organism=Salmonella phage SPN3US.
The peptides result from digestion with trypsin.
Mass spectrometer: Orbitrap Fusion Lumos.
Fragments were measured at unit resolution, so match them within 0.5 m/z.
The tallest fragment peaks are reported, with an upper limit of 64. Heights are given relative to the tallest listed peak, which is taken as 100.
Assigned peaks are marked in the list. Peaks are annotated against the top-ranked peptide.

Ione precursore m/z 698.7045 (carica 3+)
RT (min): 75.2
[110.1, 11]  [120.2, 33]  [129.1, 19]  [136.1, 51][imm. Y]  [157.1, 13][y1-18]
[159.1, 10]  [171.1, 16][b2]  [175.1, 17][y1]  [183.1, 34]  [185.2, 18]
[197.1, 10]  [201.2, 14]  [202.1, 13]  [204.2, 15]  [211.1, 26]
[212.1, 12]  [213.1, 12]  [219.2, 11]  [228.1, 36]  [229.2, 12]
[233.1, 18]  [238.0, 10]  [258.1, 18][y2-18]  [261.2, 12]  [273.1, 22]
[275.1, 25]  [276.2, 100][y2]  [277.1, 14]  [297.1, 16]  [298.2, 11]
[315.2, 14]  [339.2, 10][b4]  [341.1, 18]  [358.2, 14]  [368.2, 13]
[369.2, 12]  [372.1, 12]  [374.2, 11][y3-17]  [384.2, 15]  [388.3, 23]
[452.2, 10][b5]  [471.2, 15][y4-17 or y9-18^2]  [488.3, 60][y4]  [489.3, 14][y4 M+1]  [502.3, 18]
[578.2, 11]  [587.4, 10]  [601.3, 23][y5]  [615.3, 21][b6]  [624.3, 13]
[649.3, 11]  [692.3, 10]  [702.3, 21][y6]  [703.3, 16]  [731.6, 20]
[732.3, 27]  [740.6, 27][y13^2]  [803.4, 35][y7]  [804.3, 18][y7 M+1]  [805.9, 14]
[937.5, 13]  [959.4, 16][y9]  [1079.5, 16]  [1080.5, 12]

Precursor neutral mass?
2093.092 Da, where the mass equals 3 times (m/z − 1.00728).

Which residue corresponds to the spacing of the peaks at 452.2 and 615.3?
The peaks are 163.1 apart, matching tyrosine (Y) with residue mass 163.1.

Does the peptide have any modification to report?
Negative.

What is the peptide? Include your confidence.
IGAPLYPPYYGVTTLPDTR
Probability correct: 99%